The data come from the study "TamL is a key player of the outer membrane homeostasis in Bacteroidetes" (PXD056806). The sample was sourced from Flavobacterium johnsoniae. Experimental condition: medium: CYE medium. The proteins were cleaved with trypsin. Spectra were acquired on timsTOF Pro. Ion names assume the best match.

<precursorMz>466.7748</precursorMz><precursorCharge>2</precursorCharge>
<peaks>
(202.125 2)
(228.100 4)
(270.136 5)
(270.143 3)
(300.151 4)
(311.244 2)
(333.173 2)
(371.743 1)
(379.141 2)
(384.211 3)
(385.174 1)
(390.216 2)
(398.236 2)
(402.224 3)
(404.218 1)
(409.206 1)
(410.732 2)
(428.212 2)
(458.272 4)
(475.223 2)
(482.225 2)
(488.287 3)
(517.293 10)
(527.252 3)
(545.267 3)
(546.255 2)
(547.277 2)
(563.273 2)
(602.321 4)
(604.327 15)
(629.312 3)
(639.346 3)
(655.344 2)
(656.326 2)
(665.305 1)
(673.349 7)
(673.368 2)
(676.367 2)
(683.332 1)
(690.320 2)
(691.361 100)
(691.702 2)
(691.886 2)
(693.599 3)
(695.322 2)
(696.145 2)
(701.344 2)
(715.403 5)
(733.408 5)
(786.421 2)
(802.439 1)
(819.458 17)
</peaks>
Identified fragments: y3 +DAK (333.173) | y4 +A (404.218) | y5 +L (517.293) | y6 +S (604.327) | y7 +S (691.361) | y8 +K (819.458) | b7 (715.403) | b8 +A (786.421) | y7-H2O (673.349) | y8-NH3 (802.439) | b4-H2O (398.236)
Suggested sequence: IKSSLADAK
Confidence: 0.99
Competing matches: none
Mods: none
Formula: C40H73N11O14
Theoretical neutral mass: 931.5338 Da
Mass error: +1.3 ppm
Share of listed intensity explained: 62%
Cleavages seen: 8 of 8
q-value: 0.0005
Neutral mass: 931.535 Da